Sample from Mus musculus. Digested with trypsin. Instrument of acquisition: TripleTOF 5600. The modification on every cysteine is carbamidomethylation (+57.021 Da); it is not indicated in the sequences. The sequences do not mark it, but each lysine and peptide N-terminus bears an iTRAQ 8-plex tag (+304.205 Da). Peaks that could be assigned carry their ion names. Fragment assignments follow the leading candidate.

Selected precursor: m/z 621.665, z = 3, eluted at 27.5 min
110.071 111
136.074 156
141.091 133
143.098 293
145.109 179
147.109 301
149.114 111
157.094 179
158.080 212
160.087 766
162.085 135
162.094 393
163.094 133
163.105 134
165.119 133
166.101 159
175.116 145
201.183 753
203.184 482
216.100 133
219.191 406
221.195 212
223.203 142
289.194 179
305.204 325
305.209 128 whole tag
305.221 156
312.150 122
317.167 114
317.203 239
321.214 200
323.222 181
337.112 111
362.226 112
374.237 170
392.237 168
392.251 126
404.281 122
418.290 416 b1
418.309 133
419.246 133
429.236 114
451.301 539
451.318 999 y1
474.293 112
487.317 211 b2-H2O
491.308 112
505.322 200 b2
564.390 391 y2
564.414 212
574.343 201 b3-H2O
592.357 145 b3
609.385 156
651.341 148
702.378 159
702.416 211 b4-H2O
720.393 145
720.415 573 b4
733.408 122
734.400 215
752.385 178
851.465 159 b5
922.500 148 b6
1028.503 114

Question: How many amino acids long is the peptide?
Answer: Length: 11 residues.

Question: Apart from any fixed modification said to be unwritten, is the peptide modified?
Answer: Yes, the following: oxidation on M9.

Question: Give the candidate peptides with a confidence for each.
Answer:
1) LSSQMADDM[Oxidation]LK - 0.95

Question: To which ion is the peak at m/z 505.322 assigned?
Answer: Ion: b2. m/z: 505.322. Corresponds to the first 2 residues (LS), charge 1+.

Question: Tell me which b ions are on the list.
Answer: b1, b2, b3, b4, b5 and b6.